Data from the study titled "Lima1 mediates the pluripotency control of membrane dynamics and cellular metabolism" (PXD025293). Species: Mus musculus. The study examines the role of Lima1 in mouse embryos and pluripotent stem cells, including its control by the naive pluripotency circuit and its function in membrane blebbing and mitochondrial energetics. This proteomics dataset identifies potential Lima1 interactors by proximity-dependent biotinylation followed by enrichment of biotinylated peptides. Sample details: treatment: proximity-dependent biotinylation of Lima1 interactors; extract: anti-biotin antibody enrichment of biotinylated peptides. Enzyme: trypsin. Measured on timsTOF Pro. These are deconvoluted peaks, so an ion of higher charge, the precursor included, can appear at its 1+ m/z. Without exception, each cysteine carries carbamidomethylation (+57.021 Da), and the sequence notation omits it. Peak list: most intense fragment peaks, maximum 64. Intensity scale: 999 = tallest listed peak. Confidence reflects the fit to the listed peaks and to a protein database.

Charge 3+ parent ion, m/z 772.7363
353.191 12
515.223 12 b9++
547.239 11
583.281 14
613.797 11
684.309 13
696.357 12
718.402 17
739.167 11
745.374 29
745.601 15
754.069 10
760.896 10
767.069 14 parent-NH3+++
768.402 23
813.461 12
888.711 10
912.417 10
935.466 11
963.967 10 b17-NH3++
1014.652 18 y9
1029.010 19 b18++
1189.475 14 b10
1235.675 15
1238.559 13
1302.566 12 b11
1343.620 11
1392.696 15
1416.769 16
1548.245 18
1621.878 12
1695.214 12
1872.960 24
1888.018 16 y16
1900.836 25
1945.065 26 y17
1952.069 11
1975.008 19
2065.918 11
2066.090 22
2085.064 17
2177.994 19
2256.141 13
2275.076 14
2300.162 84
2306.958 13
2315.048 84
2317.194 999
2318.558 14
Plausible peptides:
- DQQGPHTHQCLSLTLLNLLK | 90%
Molecular formula: C100H166N30O31S; Precursor mass error: -8.0 ppm; Intensity explained: 8%; Bonds covered: 6 of 19; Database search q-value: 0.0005; Source protein: Ubiquitin carboxyl-terminal hydrolase 30 (Usp30, Q3UN04); Protein positions: 106-125; Taxon: Mus musculus; Observed mass: 2315.187 Da; Order not fixed by the main ion series: D1-Q3, P5-Q9, S12-L18, L19-K20